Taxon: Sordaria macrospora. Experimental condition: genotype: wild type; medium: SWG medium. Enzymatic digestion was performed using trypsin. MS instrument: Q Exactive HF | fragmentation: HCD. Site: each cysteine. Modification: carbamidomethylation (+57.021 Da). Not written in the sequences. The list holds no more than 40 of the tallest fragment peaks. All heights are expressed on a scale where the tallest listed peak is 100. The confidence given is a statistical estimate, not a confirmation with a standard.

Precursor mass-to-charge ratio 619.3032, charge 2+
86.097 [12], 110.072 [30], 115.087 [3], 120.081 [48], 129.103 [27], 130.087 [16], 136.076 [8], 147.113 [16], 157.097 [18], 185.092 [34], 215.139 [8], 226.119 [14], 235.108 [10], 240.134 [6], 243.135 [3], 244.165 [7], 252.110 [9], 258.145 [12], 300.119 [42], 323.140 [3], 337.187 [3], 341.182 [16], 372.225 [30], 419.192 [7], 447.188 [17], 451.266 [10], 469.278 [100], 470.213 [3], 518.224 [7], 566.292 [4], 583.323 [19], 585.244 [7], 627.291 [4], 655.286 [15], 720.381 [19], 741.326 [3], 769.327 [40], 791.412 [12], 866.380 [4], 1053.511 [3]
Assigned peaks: y(1)+ (147.113), y(3)+ (372.225), y(4)+ (469.278), y(5)+ (583.323), y(6)+ (720.381), y(7)+ (791.412), y(9)+ (1053.511), b(2)+ (185.092), b(3)+ (300.119), b(4)+ (447.188), b(5)+ (518.224), b(6)+ (655.286), b(7)+ (769.327), b(8)+ (866.380), y(1)-H2O+ (129.103), y(1)-NH3+ (130.087), y(2)-NH3+ (258.145), y(4)-H2O+ (451.266), y(5)-NH3+ (566.292), a(2)+ (157.097), a(4)+ (419.192), a(6)+ (627.291), PQ internal (226.119), HN internal (252.110), FAHN internal (470.213), imm. H (110.072), imm. F (120.081)
Best match: [Formyl]-GVDFAHNPPQK
How sure: 90%
Theoretical neutral mass: 1236.5887 Da
Mass error: +2.5 ppm
Explained intensity: 86%
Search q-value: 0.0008
Protein match: Malate dehydrogenase (SMACR_07106, A0A8S8ZPP0)
Protein's organism: Sordaria macrospora
Order not fixed by the main ion series: G1-V2, P9-Q10